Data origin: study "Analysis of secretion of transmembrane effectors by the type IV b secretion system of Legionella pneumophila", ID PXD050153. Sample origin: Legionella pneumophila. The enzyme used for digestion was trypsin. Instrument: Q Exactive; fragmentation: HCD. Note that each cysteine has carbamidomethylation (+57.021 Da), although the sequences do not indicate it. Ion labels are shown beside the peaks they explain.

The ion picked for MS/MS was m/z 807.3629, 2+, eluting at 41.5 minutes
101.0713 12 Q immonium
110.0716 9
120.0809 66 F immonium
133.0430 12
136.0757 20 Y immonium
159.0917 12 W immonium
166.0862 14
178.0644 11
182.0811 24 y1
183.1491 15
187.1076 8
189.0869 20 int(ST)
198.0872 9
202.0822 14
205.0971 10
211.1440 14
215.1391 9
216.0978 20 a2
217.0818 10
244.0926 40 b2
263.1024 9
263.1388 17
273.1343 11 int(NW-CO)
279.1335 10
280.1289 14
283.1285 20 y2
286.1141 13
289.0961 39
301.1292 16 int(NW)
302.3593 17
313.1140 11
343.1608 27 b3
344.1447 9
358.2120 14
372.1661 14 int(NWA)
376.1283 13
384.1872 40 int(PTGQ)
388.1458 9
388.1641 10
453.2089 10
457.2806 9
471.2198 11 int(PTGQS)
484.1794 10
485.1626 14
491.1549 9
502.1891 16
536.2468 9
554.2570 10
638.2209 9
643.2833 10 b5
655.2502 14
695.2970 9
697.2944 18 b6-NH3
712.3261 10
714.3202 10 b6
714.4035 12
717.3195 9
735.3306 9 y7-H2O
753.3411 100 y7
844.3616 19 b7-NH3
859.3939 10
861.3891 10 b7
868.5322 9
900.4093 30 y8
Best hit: NEVNWAFPTGQSTY
Chance of being right: 0.99
Other possibilities: none close
Modified residues: none
Precursor mass error: -2.8 ppm
Intensity explained: 53%
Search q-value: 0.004
Order taken from the database: N1-E2, N4-W5, P8-S12